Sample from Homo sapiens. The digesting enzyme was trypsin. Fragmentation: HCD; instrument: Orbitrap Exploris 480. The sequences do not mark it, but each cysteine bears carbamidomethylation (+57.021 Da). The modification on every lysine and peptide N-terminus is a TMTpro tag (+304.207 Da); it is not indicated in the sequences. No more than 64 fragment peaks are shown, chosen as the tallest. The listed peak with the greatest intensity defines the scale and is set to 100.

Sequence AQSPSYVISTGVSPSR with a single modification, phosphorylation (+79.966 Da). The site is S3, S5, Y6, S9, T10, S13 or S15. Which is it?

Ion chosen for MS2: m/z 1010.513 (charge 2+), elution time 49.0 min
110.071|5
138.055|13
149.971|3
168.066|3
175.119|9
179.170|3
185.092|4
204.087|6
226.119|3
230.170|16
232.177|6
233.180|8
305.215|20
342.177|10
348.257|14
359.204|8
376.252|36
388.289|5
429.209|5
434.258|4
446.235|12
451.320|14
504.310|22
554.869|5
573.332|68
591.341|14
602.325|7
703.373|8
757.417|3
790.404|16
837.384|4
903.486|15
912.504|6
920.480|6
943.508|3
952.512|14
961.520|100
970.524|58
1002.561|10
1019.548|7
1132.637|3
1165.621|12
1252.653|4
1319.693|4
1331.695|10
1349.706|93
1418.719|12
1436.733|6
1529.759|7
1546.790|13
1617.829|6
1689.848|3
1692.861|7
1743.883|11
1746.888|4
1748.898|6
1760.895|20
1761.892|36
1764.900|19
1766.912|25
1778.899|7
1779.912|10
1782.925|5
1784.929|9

Site: S3. Peptide: AQS[Phospho]PSYVISTGVSPSR. Ion(s) y12 at 1252.653 and y13 at 1349.706: match for S3, no match for S5. The evidence from y11 at 1165.621, y12 at 1252.653 and y13 at 1349.706 fits S3 and not Y6. Ion evidence (y8 at 790.404, y9 at 903.486 and y13 at 1349.706) fits S3, not S9.

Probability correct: 0.90
Ions assigned: {"parent-98(2+)": 961.520, "y13": 1349.706, "b3-98": 573.332, "b1": 376.252, "b2": 504.310, "whole tag": 305.215, "y8": 790.404, "y9": 903.486, "a1": 348.257, "y15-98": 1546.790, "y11": 1165.621, "y14-98": 1418.719, "y4": 446.235, "y13-18": 1331.695, "y10": 1002.561, "y3-17": 342.177, "y1": 175.119, "y7": 703.373, "y3": 359.204, "b7-98": 1019.548, "y6": 602.325, "b6-98": 920.480, "y4-17": 429.209, "y12": 1252.653, "internal PS": 185.092, "b5-18": 837.384, "b5-98": 757.417, "b8-98": 1132.637}